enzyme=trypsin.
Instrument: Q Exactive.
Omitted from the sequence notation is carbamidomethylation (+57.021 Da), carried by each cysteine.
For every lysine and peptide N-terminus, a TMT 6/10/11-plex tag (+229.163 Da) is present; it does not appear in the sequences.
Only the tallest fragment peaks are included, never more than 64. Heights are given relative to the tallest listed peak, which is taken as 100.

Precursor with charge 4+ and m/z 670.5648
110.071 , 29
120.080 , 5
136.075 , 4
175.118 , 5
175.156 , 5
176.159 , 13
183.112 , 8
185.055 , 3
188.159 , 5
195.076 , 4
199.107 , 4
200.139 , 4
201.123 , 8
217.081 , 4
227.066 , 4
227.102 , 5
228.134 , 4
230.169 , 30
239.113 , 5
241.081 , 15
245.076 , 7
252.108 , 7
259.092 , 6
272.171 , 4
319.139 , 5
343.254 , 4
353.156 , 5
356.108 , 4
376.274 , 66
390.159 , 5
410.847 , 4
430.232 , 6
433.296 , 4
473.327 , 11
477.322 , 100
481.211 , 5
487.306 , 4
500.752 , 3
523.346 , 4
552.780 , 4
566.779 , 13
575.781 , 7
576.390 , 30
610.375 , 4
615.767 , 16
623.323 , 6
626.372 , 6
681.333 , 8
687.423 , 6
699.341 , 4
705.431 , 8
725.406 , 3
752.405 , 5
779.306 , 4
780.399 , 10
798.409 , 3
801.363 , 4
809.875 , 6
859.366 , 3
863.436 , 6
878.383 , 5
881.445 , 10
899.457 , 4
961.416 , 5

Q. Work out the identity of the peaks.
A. 110.071 (immonium H); 183.112 (int(VT-18)); 200.139 (int(NL-28)); 201.123 (int(VT)); 217.081 (int(ED-28)); 227.066 (int(ED-18)); 228.134 (int(NL)); 230.169 (tag ion); 239.113 (int(TH)); 241.081 (int(EE-18)); 245.076 (int(ED)); 252.108 (int(HN)); 259.092 (int(EE)); 353.156 (int(THN)); 376.274 (y1); 390.159 (b4(2+)); 410.847 (b8(3+)); 430.232 (b2-98); 477.322 (y2); 481.211 (b6-18(2+)); 566.779 (b8-98(2+)); 576.390 (y3); 615.767 (b8(2+)); 623.323 (b9-98(2+)); 681.333 (b4-98); 687.423 (y4-18); 705.431 (y4); 779.306 (b4); 780.399 (b5-98); 809.875 (b12-98(2+)); 878.383 (b5); 881.445 (b6-98); 961.416 (b6-18)

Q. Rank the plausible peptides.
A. S(ph)MHNVTHNLEEDEEEVTK
Reliability: 0.99

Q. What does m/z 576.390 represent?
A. The m/z 576.390 peak is y3, meaning the last 3 residues (VTK), charge 1+.

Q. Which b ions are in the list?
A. b4, b5 and b8.

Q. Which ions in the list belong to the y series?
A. y1, y2, y3 and y4.

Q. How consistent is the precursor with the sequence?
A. Expected m/z 670.5648; deviation 0.0 ppm.